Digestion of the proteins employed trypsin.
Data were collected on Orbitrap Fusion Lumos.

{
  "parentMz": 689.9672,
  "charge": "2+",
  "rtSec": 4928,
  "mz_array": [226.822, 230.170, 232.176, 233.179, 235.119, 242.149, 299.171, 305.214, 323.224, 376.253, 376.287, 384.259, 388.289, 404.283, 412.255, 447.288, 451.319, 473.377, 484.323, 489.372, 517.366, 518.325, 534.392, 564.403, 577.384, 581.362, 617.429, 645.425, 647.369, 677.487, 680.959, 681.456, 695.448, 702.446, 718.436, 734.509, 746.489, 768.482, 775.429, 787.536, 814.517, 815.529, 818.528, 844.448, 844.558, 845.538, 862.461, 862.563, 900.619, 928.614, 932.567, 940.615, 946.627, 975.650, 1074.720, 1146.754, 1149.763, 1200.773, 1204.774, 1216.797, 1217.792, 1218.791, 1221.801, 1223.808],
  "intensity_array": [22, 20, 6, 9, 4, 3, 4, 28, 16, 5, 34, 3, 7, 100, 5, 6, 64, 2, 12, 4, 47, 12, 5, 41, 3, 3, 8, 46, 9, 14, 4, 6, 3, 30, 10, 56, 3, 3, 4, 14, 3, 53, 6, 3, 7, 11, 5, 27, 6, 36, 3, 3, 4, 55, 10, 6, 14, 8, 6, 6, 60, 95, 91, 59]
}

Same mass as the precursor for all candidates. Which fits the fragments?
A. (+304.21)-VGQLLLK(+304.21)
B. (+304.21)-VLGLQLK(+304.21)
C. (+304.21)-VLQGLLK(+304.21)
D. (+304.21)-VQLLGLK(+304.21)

C fits best.

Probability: 0.99
Peaks accounted for: 451.32 y1 +K(+304.21) | 564.40 y2 +L | 677.49 y3 +L | 734.51 y4 +G | 862.56 y5 +Q | 975.65 y6 +L | 404.28 b1 +(+304.21)-V | 517.37 b2 +L | 645.43 b3 +Q | 702.45 b4 +G | 815.53 b5 +L | 928.61 b6 +L | 845.54 y5-NH3 | 376.29 a1 | 489.37 a2 | 617.43 a3 | 787.54 a5 | 900.62 a6 | 680.96 precursor-H2O^2 | 681.46 precursor-NH3^2 | 242.15 internal LQ | 299.17 internal LQG | 412.26 internal LQGL | 305.21 whole tag